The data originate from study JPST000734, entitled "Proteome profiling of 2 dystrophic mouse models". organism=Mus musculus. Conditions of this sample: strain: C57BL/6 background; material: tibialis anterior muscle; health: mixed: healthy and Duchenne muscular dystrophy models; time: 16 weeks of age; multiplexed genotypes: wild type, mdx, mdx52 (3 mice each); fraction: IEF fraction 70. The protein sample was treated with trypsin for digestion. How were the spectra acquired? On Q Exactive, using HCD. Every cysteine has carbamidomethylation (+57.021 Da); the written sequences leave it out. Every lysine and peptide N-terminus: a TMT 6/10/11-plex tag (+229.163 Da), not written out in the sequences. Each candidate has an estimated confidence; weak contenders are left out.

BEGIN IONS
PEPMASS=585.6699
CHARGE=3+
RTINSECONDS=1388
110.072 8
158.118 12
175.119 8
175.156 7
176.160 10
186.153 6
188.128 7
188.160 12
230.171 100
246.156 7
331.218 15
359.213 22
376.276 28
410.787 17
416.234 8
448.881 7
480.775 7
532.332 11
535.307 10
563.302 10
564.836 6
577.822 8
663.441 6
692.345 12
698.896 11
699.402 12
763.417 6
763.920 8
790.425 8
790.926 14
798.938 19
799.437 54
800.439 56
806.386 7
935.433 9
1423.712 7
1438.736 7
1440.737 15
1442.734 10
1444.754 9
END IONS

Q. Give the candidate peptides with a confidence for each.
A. EGFENESKK
Certainty: confident

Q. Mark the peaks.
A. 230.171 intact tag; 331.218 a1; 359.213 b1; 376.276 y1; 410.787 y3++; 416.234 b2; 532.332 y5++; 535.307 a3; 563.302 b3; 692.345 b4; 698.896 y8++; 699.402 y8++ isotope; 806.386 b5; 935.433 b6